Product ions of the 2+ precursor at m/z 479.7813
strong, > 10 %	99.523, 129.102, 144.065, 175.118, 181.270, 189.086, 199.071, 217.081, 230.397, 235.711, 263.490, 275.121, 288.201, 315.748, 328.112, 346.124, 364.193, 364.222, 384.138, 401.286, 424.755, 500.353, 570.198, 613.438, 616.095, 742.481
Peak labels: 175.118 y1; 288.201 y2; 401.286 y3; 500.353 y4; 613.438 y5; 742.481 y6; 217.081 b2; 346.124 b3; 199.071 b2-H2O; 328.112 b3-H2O; 189.086 a2
Match: DTELVILR
Match probability: 99%
Modified residues: none | Calculated mass: 957.5495 Da | Precursor error: -1.5 ppm | Share of listed intensity explained: 61% | Cleavages seen: 6 of 7 | Protein: Carboxymuconolactone decarboxylase (MSMEI_0884, I7G4D8) | Position in protein: 74-81

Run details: organism=Mycolicibacterium smegmatis. FLAG pull-downs were used to find interaction partners of the essential transcription factor CarD and of ApeB in Mycobacterium smegmatis. Eluates from CarD-FLAG, ApeB-FLAG and untagged wild-type strains were analysed at exponential and stationary growth phase, one run each. Sample details: material: cells; genotype: ApeB-FLAG; treatment: anhydrotetracycline induction; dose: 10 ng/mL anhydrotetracycline; time: exponential phase (6 h); medium: Middlebrook 7H9 with 0.2% glycerol and 0.05% Tween 80; extract: anti-FLAG immunoprecipitation eluate. Peptides were generated by digestion with trypsin. Note that the data were acquired on Orbitrap Fusion Lumos with HCD fragmentation.